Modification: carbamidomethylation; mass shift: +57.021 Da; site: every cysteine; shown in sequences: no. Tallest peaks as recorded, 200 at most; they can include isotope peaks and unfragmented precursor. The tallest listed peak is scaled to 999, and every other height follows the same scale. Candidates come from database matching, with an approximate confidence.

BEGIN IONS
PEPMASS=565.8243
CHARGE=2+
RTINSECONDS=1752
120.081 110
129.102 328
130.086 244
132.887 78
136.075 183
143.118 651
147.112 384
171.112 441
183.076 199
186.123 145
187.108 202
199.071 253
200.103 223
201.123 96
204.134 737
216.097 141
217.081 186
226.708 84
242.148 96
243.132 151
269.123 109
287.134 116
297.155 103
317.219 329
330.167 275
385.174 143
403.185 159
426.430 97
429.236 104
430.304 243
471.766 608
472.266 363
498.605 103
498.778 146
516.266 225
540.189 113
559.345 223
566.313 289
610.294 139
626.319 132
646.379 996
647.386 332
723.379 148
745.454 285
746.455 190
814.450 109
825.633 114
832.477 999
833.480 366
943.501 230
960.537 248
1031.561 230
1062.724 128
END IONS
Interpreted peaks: 147.112 y1 +K, 204.134 y2 +G, 317.219 y3 +I, 430.304 y4 +L, 559.345 y5 +E, 646.379 y6 +S, 745.454 y7 +V, 832.477 y8 +S, 960.537 y9 +Q, 1031.561 y10 +A, 171.112 b2 +VA, 129.102 y1-18, 130.086 y1-17, 186.123 y2-18, 187.108 y2-17, 943.501 y9-17, 471.766 y9-18^2, 143.118 a2, 199.071 int. SE-18, 200.103 int. AQ, 216.097 int. QS, 217.081 int. SE, 243.132 int. EL, 269.123 int. AQS-18, 287.134 int. AQS, 330.167 int. SEL, 403.185 int. SVSE, 429.236 int. VSEL, 472.266 y9-18^2 isotope, 647.386 y6 isotope, 746.455 y7 isotope, 833.480 y8 isotope
Plausible peptides:
1. VAQSVSELIGK | high, 99%
Mods: none | Elemental formula: C49H87N13O17 | Monoisotopic mass: 1129.6343 Da | Cleavages seen: 10 of 10 | Residues the ladder does not order: none

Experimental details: The protease here was trypsin. Setup: Q Exactive HF, HCD.